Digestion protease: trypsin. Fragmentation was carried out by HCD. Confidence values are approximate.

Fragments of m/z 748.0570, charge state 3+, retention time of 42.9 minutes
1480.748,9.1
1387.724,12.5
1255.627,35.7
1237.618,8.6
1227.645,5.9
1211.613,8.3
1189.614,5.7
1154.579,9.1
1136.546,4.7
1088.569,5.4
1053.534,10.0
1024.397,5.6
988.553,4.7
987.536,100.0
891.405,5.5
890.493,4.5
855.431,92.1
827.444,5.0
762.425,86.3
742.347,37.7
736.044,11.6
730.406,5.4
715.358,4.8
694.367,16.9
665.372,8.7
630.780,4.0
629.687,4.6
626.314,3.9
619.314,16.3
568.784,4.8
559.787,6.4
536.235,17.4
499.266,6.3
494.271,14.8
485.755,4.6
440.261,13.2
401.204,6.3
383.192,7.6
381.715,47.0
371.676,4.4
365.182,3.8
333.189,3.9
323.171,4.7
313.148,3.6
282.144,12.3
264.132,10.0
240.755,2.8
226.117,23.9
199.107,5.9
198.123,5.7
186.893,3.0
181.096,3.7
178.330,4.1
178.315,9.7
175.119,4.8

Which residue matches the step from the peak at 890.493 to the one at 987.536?
The spacing of 97.043 matches proline (P), whose residue mass is 97.053.

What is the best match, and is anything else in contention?
RQVDQDIPTTTPQPPQPPAR
Estimated confidence: 0.99

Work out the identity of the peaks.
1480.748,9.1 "b(13)"
1387.724,12.5 "y(13)"
1255.627,35.7 "b(11)"
1237.618,8.6 "b(11)-H2O"
1227.645,5.9 "n/a"
1211.613,8.3 "n/a"
1189.614,5.7 "n/a"
1154.579,9.1 "b(10)"
1136.546,4.7 "n/a"
1088.569,5.4 "n/a"
1053.534,10.0 "b(9)"
1024.397,5.6 "n/a"
988.553,4.7 "n/a"
987.536,100.0 "y(9)"
891.405,5.5 "n/a"
890.493,4.5 "y(8)"
855.431,92.1 "b(7)"
827.444,5.0 "n/a"
762.425,86.3 "y(7)"
742.347,37.7 "b(6)"
736.044,11.6 "n/a"
730.406,5.4 "n/a"
715.358,4.8 "n/a"
694.367,16.9 "y(13)++"
665.372,8.7 "y(6)"
630.780,4.0 "n/a"
629.687,4.6 "n/a"
626.314,3.9 "int(PTTTPQ)"
619.314,16.3 "b(11)-H2O++"
568.784,4.8 "b(10)-H2O++"
559.787,6.4 "n/a"
536.235,17.4 "n/a"
499.266,6.3 "b(4)"
494.271,14.8 "y(9)++"
485.755,4.6 "y(9)-NH3++"
440.261,13.2 "y(4)"
401.204,6.3 "int(PTTT)"
383.192,7.6 "n/a"
381.715,47.0 "y(7)++"
371.676,4.4 "b(6)++"
365.182,3.8 "n/a"
333.189,3.9 "y(6)++"
323.171,4.7 "int(PQP)"
313.148,3.6 "n/a"
282.144,12.3 "n/a"
264.132,10.0 "n/a"
240.755,2.8 "n/a"
226.117,23.9 "int(PQ)"
199.107,5.9 "int(PT)"
198.123,5.7 "int(PQ-CO)"
186.893,3.0 "n/a"
181.096,3.7 "int(PT-H2O)"
178.330,4.1 "n/a"
178.315,9.7 "n/a"
175.119,4.8 "y(1)"

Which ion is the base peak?
m/z 987.536 is y(9): the last 9 residues (PQPPQPPAR), charge 1+.

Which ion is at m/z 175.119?
The peak at m/z 175.119 belongs to y(1), i.e. the last residue (R), charge 1+.

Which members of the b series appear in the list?
b4, b6, b7, b9, b10, b11 and b13.